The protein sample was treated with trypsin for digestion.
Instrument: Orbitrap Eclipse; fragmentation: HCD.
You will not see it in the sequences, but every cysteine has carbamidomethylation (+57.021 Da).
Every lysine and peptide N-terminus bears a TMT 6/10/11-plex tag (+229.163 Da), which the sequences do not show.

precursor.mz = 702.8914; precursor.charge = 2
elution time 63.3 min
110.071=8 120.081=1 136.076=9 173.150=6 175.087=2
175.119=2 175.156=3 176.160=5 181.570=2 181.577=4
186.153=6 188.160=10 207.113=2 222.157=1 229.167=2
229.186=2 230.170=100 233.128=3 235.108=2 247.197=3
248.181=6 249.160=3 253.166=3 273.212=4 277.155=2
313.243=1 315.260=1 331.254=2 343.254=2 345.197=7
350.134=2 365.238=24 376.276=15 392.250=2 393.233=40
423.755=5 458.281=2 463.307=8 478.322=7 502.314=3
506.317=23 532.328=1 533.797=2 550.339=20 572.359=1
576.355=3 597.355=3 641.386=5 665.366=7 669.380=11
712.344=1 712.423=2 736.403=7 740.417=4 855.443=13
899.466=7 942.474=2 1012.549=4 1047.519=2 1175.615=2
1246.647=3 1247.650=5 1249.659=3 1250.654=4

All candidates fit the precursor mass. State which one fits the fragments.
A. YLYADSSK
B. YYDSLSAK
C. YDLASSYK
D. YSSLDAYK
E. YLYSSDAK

Answer: A
Matched b and y ion counts: 13 for A, 3 for B, 3 for C, 3 for D and 7 for E.

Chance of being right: 0.99
Annotated peaks:
m/z 136.08: imm(Y)
m/z 207.11: YA-28 internal
m/z 230.17: intact tag
m/z 235.11: YA internal
m/z 249.16: LY-28 internal
m/z 277.16: LY internal
m/z 350.13: YAD internal
m/z 365.24: a1
m/z 376.28: y1
m/z 393.23: b1
m/z 463.31: y2
m/z 478.32: a2
m/z 506.32: b2
m/z 532.33: y3-18
m/z 550.34: y3
m/z 641.39: a3
m/z 665.37: y4
m/z 669.38: b3
m/z 712.42: a4
m/z 736.40: y5
m/z 740.42: b4
m/z 855.44: b5
m/z 899.47: y6
m/z 942.47: b6
m/z 1012.55: y7